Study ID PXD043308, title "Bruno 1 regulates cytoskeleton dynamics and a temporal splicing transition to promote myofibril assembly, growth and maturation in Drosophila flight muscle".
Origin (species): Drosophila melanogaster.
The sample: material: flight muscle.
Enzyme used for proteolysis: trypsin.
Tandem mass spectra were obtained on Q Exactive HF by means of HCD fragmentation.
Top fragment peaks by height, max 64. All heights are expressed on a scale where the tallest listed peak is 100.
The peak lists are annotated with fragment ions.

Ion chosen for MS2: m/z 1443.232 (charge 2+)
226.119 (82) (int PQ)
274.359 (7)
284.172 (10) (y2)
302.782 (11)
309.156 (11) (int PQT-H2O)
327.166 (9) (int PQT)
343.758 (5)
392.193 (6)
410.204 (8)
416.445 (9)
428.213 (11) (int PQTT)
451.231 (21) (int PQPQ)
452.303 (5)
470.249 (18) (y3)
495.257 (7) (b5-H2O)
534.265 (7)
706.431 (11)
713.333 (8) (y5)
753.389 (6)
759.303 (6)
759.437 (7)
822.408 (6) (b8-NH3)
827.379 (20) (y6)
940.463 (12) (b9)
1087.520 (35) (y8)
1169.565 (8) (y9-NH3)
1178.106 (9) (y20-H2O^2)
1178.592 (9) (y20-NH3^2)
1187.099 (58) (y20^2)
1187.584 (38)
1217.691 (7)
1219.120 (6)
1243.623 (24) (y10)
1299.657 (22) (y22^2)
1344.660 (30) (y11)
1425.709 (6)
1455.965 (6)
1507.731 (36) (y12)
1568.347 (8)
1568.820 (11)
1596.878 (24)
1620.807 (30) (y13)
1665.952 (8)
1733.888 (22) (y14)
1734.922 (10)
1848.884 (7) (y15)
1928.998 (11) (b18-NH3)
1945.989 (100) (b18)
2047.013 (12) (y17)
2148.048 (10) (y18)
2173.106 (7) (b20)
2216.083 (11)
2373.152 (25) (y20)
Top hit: SSLPQPQTTPDILYTGVFINNEWHK
Estimated confidence: almost certain
Alternatives: -
Elemental formula: C132H197N33O40
Matched intensity: 75%
Bond coverage: 17 of 24
Neutral mass: 2884.449 Da
Order taken from the database: S1-L3, P4-Q5, P6-Q7, G16-V17, N21-E22, H24-K25